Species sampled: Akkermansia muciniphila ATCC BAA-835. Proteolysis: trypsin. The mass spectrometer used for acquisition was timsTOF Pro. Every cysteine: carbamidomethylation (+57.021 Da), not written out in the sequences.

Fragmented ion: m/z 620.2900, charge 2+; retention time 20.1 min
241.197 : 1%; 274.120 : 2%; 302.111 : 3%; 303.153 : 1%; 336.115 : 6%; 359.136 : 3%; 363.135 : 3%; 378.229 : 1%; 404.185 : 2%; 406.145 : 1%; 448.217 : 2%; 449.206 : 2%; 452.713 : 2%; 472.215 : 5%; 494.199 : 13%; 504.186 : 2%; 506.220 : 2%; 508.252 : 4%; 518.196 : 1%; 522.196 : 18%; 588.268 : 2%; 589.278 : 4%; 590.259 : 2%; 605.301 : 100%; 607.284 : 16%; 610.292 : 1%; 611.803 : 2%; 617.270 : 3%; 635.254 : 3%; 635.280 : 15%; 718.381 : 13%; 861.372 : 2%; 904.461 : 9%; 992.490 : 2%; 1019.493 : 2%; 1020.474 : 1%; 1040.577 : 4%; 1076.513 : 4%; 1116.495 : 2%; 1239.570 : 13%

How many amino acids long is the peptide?
Peptide length = 10 residues.

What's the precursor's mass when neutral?
Subtract 1.00728 from the m/z and multiply the result by 2: 1238.565 Da.

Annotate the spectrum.
274.120 → internal-DW-CO
302.111 → internal-DW
303.153 → y5++
336.115 → b3
359.136 → internal-GDW
472.215 → internal-GDWI
494.199 → a4
504.186 → b4-H2O
508.252 → y4
522.196 → b4
588.268 → y5-NH3
605.301 → y5
607.284 → a5
617.270 → b5-H2O
635.280 → b5
718.381 → y6
904.461 → y7
1019.493 → y8
1076.513 → y9
1239.570 → precursor

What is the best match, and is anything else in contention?
  YGDWIPGFER (0.99)